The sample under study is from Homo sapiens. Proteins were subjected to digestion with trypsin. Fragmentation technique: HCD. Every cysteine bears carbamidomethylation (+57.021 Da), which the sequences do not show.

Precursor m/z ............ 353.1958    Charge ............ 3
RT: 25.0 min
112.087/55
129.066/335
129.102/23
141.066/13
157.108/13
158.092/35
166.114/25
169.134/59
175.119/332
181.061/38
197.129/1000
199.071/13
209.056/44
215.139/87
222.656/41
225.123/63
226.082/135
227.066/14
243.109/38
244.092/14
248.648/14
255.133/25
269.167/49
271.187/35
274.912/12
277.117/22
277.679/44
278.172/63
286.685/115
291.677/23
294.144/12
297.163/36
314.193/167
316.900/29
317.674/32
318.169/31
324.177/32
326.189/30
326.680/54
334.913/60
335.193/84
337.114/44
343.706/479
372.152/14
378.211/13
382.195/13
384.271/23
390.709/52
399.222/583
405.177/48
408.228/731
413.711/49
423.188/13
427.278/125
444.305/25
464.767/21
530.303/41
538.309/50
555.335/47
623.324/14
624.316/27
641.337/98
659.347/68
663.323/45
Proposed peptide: EIENQLRR
How sure: 0.99
Modifications: none | Molecular formula: C43H76N16O15 | Precursor mass error: -1.9 ppm | Explained intensity: 55% | Protein: Angiopoietin-related protein 3 (ANGPTL3, Q9Y5C1) | Protein positions: 198-205 | Organism: Homo sapiens | Stretches of unproven order: none
Labelled peaks: 408.228: y(6)++, 399.222: y(6)-H2O++, 343.706: y(5)++, 175.119: y(1)+, 314.193: y(2)-NH3+, 226.082: internal EN-H2O, 427.278: y(3)-NH3+, 286.685: y(4)++, 215.139: a(2)+, 335.193: y(5)-NH3++, 225.123: b(2)-H2O+, 278.172: y(4)-NH3++, 112.087: imm(R-NH3), 555.335: y(4)-NH3+, 222.656: y(3)++, 243.109: internal NQ, 158.092: y(1)-NH3+, 166.114: y(2)++, 444.305: y(3)+, 464.767: y(7)++, 372.152: internal ENQ, 244.092: internal EN, 157.108: y(1)-H2O+